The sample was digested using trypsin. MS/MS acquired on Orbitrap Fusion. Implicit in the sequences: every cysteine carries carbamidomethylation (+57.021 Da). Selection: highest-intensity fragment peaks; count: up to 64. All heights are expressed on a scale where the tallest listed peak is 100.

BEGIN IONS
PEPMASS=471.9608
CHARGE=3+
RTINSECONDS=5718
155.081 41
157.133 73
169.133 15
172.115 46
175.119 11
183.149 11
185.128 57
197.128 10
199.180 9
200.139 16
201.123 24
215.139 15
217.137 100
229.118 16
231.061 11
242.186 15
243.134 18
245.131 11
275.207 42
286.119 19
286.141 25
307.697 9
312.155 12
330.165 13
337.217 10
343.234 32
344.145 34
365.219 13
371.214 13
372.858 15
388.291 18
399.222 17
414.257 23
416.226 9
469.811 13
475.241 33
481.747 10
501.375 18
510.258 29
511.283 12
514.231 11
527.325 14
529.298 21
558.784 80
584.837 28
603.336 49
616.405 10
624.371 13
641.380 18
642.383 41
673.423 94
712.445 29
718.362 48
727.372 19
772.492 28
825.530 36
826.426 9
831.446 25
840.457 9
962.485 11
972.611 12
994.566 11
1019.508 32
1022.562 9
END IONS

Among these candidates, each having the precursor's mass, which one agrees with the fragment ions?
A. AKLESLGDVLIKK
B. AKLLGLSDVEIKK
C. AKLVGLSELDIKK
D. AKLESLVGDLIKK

Choice D, AKLESLVGDLIKK.

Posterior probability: 0.99
Matched peaks:
m/z 200.139: b2
m/z 275.207: y2
m/z 286.141: int(GDL)
m/z 312.155: int(LES-H2O)
m/z 330.165: int(LES)
m/z 337.217: y6^2
m/z 388.291: y3
m/z 399.222: int(GDLI)
m/z 501.375: y4
m/z 511.283: b5-H2O
m/z 529.298: b5
m/z 616.405: y5
m/z 624.371: b6-H2O
m/z 642.383: b6
m/z 673.423: y6
m/z 772.492: y7
m/z 972.611: y9